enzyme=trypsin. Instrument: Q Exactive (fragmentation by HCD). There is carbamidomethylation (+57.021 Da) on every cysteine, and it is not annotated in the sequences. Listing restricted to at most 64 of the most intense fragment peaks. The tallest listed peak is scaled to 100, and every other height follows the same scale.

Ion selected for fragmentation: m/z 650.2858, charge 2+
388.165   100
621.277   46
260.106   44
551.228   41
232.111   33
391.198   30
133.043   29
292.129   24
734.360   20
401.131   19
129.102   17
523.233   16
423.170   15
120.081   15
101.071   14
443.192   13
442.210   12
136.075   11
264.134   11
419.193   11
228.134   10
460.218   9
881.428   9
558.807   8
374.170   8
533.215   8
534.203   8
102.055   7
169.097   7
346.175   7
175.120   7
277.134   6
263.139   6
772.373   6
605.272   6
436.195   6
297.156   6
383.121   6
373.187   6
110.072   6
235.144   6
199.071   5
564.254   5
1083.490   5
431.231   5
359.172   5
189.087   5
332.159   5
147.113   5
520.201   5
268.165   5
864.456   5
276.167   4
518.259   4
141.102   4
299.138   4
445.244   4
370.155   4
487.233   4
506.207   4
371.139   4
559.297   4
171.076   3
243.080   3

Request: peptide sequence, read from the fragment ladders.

Precursor m/z 650.2858 at 2+ works out to 1298.557 Da neutral mass.

Take water plus a proton (19.018) as the start and read the y series from the C-terminus:
y1 175.120: +156.102 = R
y2 276.167: +101.047 = T
y3 436.195: +160.028 = C(+57.02)
y4 564.254: +128.059 = Q
y5 621.277: +57.023 = G
y6 734.360: +113.083 = L/I
y7 881.428: +147.068 = F
y9 1083.490: +202.062 = perhaps A + M, or D + S (order unknown)
Between the last y ion and the whole peptide (MH+): 216.07 = perhaps D + T, or E + S (order unknown)

Putting the steps together: <216.07><202.062>FLGQCTR. This is not a full sequence. L stands for leucine or isoleucine, which have the same mass.

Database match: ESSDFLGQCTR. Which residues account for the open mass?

ES accounts for the 216.07 gap (calc. 216.075).
SD accounts for the 202.062 gap (calc. 202.059).
Total: 1298.556 Da calculated, 1298.557 Da from the precursor.

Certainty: secure, 99%
Marked peaks:
621.28  y5
133.04  immonium C(cam)
734.36  y6
401.13  b4-H2O
120.08  immonium F
101.07  immonium Q
881.43  y7
102.06  a1
175.12  y1
436.20  y3
199.07  b2-H2O
564.25  y4
1083.49  y9
359.17  y6-NH3(2+)
189.09  a2
276.17  y2